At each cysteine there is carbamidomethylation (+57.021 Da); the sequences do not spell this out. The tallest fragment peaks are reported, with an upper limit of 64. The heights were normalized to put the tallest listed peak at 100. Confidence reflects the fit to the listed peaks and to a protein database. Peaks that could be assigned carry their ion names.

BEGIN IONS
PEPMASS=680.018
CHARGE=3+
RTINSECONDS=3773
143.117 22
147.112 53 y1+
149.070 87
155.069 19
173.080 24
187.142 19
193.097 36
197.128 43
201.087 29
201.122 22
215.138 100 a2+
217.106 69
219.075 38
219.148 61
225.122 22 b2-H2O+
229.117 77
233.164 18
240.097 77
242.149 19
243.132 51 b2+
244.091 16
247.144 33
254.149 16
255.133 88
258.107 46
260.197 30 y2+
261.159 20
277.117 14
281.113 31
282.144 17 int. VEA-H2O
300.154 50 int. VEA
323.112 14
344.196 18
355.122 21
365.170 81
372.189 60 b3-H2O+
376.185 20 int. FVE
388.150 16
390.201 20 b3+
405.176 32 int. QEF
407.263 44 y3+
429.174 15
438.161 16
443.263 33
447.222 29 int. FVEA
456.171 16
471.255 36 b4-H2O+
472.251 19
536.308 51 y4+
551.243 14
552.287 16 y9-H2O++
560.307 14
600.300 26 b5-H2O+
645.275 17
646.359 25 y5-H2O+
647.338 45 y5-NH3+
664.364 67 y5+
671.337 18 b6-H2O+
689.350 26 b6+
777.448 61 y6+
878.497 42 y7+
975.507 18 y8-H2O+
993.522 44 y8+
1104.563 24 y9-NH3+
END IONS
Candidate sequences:
1) ELFVEAVEQDTLQEFLK - 99%
Formula: C93H144N20O31 | Monoisotopic mass: 2037.0306 Da | Explained intensity: 46% | Bonds covered: 11 of 16 | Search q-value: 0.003 | Measured neutral mass: 2037.032 Da

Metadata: For digestion, trypsin was used. Fragmentation method: HCD.